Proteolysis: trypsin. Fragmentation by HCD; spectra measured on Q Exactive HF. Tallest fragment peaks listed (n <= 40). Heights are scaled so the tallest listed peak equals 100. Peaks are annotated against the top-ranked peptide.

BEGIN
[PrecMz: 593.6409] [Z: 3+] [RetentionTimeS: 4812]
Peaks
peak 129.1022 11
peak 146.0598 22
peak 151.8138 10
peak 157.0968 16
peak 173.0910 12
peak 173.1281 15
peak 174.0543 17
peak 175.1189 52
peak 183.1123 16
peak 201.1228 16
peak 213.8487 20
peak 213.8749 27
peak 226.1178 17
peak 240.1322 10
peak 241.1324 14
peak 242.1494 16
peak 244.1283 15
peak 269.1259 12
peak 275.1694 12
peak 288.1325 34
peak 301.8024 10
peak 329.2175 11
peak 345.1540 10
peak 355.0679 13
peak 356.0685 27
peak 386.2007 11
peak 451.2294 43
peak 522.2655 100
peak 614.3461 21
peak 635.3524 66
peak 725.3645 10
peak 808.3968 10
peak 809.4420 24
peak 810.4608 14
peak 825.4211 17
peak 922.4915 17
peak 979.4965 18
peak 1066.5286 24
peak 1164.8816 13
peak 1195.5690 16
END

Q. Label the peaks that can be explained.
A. 129.1022 -> a2, 157.0968 -> b2, 173.1281 -> internal-SI-CO, 175.1189 -> y1, 183.1123 -> internal-SI-H2O, 201.1228 -> internal-SI, 226.1178 -> y3++, 242.1494 -> internal-IQ, 244.1283 -> b3, 288.1325 -> internal-PW[Trp->Kynurenin], 345.1540 -> internal-GPW[Trp->Kynurenin], 386.2007 -> internal-GSIQ, 451.2294 -> y3, 522.2655 -> y4, 635.3524 -> y5, 808.3968 -> y6-NH3, 825.4211 -> y6, 979.4965 -> y8, 1066.5286 -> y9, 1195.5690 -> y10

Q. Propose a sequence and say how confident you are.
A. VGSIQVESGPW[Trp->Kynurenin]LAFER (prob. 0.90)